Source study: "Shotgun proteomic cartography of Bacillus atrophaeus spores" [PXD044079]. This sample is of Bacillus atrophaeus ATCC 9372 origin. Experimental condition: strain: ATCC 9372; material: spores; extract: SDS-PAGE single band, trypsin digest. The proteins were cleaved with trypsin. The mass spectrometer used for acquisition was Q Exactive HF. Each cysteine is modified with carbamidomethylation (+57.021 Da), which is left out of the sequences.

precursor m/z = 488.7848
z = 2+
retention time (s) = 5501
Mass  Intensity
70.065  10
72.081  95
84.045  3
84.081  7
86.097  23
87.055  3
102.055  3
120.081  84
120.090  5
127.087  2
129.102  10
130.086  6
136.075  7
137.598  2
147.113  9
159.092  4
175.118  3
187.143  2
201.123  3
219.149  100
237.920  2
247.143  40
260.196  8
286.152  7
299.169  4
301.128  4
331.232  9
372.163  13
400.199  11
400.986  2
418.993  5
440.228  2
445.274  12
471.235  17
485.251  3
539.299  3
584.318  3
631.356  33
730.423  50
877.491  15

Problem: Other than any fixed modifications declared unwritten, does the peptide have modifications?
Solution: No.

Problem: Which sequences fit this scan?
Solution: {"VFVWNAIK": "99%"}

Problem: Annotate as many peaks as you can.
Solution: 219.149 is a2; 72.081 is imm V; 120.081 is imm F; 730.423 is y6; 247.143 is b2; 631.356 is y5; 86.097 is imm L/I; 471.235 is int(VWNA); 877.491 is y7; 372.163 is int(WNA); 445.274 is y4; 400.199 is int(VWN); 129.102 is y1-H2O; 147.113 is y1; 331.232 is y3; 260.196 is y2; 84.081 is imm K-NH3; 286.152 is int(VW); 130.086 is y1-NH3; 301.128 is int(WN); 299.169 is int(NAI); 159.092 is imm W; 87.055 is imm N; 485.251 is int(WNAI)

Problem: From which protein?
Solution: Nod factor export ATP-binding protein I (BATR1942_00940, A0ABM5LTR4), residues 177 to 184.

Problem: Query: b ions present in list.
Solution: b2.

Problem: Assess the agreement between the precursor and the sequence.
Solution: Theoretical m/z 488.7844; mass error +0.9 ppm.

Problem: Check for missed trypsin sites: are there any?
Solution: No missed sites.